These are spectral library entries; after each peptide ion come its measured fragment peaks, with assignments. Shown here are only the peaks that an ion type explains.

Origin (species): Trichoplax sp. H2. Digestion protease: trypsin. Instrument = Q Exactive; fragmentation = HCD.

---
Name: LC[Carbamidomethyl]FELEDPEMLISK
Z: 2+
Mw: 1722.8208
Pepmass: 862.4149
mz_values: [120.08, 129.10, 130.09, 133.04, 147.11, 173.13, 199.11, 201.12, 227.10, 234.14, 246.13, 249.12, 274.12, 277.12, 280.11, 308.10, 347.23, 390.20, 421.19, 437.15, 460.31, 550.23, 591.35, 671.34, 817.44, 932.47, 1061.51, 1174.59, 1450.70]
intensity_values: [82, 22, 10, 8, 10, 7, 9, 9, 9, 28, 29, 8, 100, 12, 13, 12, 12, 7, 21, 32, 11, 10, 7, 7, 66, 22, 25, 21, 33]
label: ["immonium F", "y1-18", "y1-17", "immonium C(cam)", "y1", "internal IS-28", "internal PE-28", "internal IS", "internal PE", "y2", "a2", "internal FE-28", "b2", "internal FE", "internal C[Carbamidomethyl]F-28", "internal C[Carbamidomethyl]F", "y3", "internal FEL", "b3", "internal C[Carbamidomethyl]FE", "y4", "b4", "y5", "internal PEMLIS", "y7", "y8", "y9", "y10", "y12"]
Confidence: very strong, 99%

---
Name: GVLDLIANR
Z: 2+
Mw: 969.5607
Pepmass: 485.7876
mz_values: [72.08, 86.10, 88.04, 129.10, 157.10, 175.12, 199.18, 201.12, 227.17, 229.12, 342.20, 360.20, 473.28, 586.37, 701.39, 814.47]
intensity_values: [22, 100, 1, 25, 7, 5, 2, 5, 1, 4, 2, 5, 8, 6, 3, 2]
label: ["immonium V", "immonium L/I", "immonium D", "a2", "b2", "y1", "internal LI-28", "internal LD-28", "internal LI", "internal LD", "internal LDL", "y3", "y4", "y5", "y6", "y7"]
Confidence: very strong, 99%

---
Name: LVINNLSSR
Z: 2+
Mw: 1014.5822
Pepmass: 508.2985
mz_values: [72.08, 86.10, 175.12, 185.16, 213.16, 228.13, 229.09, 262.15, 342.18, 349.18, 462.26, 576.31, 673.32, 690.35, 786.41, 803.43, 902.51]
intensity_values: [24, 100, 6, 90, 45, 6, 2, 2, 2, 12, 8, 13, 3, 29, 2, 48, 2]
label: ["immonium V", "immonium L/I", "y1", "a2", "b2", "internal IN", "internal NN", "y2", "internal INN", "y3", "y4", "y5", "y6-17", "y6", "y7-17", "y7", "y8"]
Confidence: very strong, 99%